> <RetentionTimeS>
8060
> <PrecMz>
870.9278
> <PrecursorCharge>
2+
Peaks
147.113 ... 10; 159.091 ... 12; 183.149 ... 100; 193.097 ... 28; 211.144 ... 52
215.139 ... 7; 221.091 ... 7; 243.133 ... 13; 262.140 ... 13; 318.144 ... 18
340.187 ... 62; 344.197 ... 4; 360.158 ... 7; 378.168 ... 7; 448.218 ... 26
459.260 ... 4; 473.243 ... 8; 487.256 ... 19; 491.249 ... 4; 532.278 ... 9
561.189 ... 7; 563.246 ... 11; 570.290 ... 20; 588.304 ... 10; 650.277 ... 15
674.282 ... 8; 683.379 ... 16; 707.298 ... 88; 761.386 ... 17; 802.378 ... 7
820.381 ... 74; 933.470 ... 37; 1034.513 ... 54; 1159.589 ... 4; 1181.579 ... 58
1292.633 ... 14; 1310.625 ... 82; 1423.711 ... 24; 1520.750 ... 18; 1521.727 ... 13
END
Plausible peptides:
  GYPIEFTILGSDWDK | probable, 95%
Calculated monoisotopic mass: 1739.8407 Da
Precursor mass error: +0.2 ppm
Backbone bonds with an ion: 13 of 14
Peaks accounted for:
* 147.113 = y(1)
* 159.091 = imm(W)
* 183.149 = int(PI-CO)
* 193.097 = a(2)
* 211.144 = int(PI)
* 215.139 = int(TI)
* 221.091 = b(2)
* 243.133 = int(IE)
* 262.140 = y(2)
* 318.144 = b(3)
* 340.187 = int(PIE)
* 378.168 = int(EFT)
* 448.218 = y(3)
* 487.256 = int(PIEF)
* 491.249 = int(IEFT)
* 563.246 = y(4)
* 588.304 = int(PIEFT)
* 650.277 = y(5)
* 707.298 = y(6)
* 802.378 = y(7)-H2O
* 820.381 = y(7)
* 933.470 = y(8)
* 1034.513 = y(9)
* 1181.579 = y(10)
* 1310.625 = y(11)
* 1423.711 = y(12)
* 1520.750 = y(13)

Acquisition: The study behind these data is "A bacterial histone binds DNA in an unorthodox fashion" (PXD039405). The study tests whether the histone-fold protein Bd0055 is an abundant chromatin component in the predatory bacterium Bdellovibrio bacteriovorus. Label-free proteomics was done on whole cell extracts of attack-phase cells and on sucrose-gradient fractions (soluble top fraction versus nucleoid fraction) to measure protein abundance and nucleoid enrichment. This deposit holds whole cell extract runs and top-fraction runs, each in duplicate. Sample details: organism: Bdellovibrio bacteriovorus; material: cells; extract: whole cell extract; method: Q Exactive, HCD, 120 min gradient. Proteolytic enzyme: trypsin. Fragmentation = HCD.